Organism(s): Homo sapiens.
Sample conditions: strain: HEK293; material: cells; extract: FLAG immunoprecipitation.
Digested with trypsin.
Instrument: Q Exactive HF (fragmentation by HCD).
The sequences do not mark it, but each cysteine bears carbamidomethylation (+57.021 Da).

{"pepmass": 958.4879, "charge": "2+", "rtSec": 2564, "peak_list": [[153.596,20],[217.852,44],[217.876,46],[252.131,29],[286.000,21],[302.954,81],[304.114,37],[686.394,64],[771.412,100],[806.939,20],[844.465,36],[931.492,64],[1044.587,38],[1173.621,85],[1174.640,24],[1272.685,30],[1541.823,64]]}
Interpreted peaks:
* 304.114 = b3
* 686.394 = y6
* 771.412 = y15²⁺
* 806.939 = y16²⁺
* 844.465 = y8
* 931.492 = y9
* 1044.587 = y10
* 1173.621 = y11
* 1272.685 = y12
* 1541.823 = y15
Plausible peptides: {"SSEAPATVELSSAPSAQKR": "90%"}
Modifications: none; Elemental formula: C79H134N24O31; Calculated mass: 1914.9647 Da; Intensity explained: 67%; Backbone bonds with an ion: 8 of 18; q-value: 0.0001; Protein: Transcription factor E2F7 (E2F7, Q96AV8); Order taken from the database: S1-E3, P5-T7, S12-A13, P14-R19